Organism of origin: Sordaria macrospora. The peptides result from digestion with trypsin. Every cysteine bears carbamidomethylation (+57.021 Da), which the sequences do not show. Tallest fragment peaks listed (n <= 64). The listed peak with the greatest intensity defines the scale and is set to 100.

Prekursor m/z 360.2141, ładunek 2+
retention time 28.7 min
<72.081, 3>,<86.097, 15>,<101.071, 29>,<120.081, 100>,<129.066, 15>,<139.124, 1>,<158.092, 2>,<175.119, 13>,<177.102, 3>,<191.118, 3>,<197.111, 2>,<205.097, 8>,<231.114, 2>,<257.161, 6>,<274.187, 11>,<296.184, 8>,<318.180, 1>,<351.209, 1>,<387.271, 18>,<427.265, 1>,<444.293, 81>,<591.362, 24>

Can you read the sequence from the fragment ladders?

Given a precursor m/z of 360.2141 and a charge of 2+, the neutral mass equals 718.414 Da.

y ladder as read from the C-terminus, with water plus a proton (19.018) as the base:
y1 175.119: +156.101 = R
y2 274.187: +99.068 = V
y3 387.271: +113.084 = L/I
y4 444.293: +57.022 = G
y5 591.362: +147.069 = F
Remainder from the last y ion to MH+: 128.06 = a gap that could be Q, or A + G

Partial sequence: [gap 128.06]FGLVR. Any L could be I.

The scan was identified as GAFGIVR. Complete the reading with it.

128.06 = GA (calculated 128.059)
The peptide's calculated mass is 718.413 Da.

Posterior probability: 0.99
Ion assignments: 72.08: immonium V, 86.10: immonium L/I, 101.07: a2, 120.08: immonium F, 129.07: b2, 158.09: y1-NH3, 175.12: y1, 177.10: int. FG-CO, 205.10: int. FG, 257.16: y2-NH3, 274.19: y2, 296.18: y5++, 318.18: int. FGI, 351.21: precursor-H2O++, 387.27: y3, 427.27: y4-NH3, 444.29: y4, 591.36: y5